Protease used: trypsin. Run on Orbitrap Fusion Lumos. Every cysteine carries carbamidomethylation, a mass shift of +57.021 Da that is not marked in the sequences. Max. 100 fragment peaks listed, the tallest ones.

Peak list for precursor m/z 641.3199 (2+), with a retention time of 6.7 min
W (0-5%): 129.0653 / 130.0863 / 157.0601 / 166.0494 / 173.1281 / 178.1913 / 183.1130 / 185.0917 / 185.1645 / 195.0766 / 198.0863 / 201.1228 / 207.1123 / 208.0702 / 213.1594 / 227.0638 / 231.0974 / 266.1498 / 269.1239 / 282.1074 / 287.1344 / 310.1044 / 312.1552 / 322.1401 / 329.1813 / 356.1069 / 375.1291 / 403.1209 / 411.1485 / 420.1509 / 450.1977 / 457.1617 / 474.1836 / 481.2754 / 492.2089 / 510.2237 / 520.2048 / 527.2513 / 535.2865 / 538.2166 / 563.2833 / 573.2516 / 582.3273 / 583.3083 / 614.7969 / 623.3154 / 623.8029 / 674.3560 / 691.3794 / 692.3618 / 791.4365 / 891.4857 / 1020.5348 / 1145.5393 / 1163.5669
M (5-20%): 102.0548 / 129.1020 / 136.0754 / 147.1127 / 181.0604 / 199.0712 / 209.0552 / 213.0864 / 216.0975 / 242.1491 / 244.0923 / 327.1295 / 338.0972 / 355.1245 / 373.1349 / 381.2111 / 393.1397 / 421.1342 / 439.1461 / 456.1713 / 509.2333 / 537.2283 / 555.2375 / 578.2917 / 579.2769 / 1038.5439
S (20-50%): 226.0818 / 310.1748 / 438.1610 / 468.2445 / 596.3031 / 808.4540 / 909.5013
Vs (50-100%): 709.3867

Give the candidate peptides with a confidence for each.
ENETVIQSAYK
Confidence: 99%

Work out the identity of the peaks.
102.0548: a1
129.1020: y1-H2O
130.0863: y1-NH3
136.0754: Y immonium
147.1127: y1
173.1281: int TV-CO
183.1130: int TV-H2O
185.1645: int VI-CO
201.1228: int TV
213.0864: int ET-H2O
213.1594: int VI
216.0975: a2
226.0818: b2-H2O
227.0638: b2-NH3
231.0974: int ET
242.1491: int IQ
244.0923: b2
269.1239: int QSA-H2O
287.1344: int QSA
310.1748: y2
322.1401: int SAY
329.1813: int IQS
355.1245: b3-H2O
356.1069: b3-NH3
373.1349: b3
381.2111: y3
450.1977: int QSAY
456.1713: b4-H2O
468.2445: y4
474.1836: b4
555.2375: b5-H2O
573.2516: b5
578.2917: y5-H2O
579.2769: y5-NH3
596.3031: y5
691.3794: y6-H2O
692.3618: y6-NH3
709.3867: y6
808.4540: y7
891.4857: y8-H2O
909.5013: y8
1020.5348: y9-H2O
1038.5439: y9

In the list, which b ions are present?
b2, b3, b4 and b5.